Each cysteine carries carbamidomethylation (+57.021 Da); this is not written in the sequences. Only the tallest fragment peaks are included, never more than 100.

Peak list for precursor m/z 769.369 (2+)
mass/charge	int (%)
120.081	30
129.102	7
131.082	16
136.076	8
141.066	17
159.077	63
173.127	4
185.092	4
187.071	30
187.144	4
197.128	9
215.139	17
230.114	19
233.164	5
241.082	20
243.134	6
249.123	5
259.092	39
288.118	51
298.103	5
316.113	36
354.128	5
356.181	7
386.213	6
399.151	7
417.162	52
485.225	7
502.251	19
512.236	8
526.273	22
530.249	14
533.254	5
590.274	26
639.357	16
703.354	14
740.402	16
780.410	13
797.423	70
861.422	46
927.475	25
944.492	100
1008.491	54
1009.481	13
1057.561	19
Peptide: TGEEIFGTIGM(+15.99)RPN
Certainty: 0.99
Modified residues: oxidation on M11
Formula: C65H104N18O23S
Matched intensity: 87%
Protein: Protein arginine N-methyltransferase 1 (PRMT1, Q99873)
Position in protein: 327-340
Organism: Homo sapiens
Termini: one end was not made by the enzyme
Fragment ions: 944.49 is y9-CH4SO | 797.42 is y8-CH4SO | 159.08 is b2 | 1008.49 is y9 | 417.16 is b4 | 288.12 is b3 | 861.42 is y8 | 259.09 is int EE | 316.11 is int GEE | 187.07 is int GE | 120.08 is immonium F | 590.27 is y5 | 526.27 is y5-CH4SO | 241.08 is int EE-H2O | 502.25 is a5 | 230.11 is y2 | 141.07 is b2-H2O | 215.14 is int TI | 131.08 is a2 | 639.36 is y6-CH4SO | 740.40 is y7-CH4SO | 703.35 is y6 | 530.25 is b5 | 197.13 is int TI-H2O | 512.24 is b5-H2O | 399.15 is b4-H2O | 386.21 is y3 | 243.13 is int EI | 533.25 is y4 | 298.10 is int GEE-H2O | 187.14 is int TI-CO

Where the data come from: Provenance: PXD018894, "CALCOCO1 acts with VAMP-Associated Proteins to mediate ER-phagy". Organism: Homo sapiens. Sample details: strain: Flp-In T-REx HEK293; material: cell lysate; genotype: stable expression of EGFP-CALCOCO1; treatment: bait: EGFP-CALCOCO1; extract: GFP immunoprecipitate. Protein digestion was performed with trypsin. Peptides were fragmented with HCD and the spectra were recorded on Q Exactive.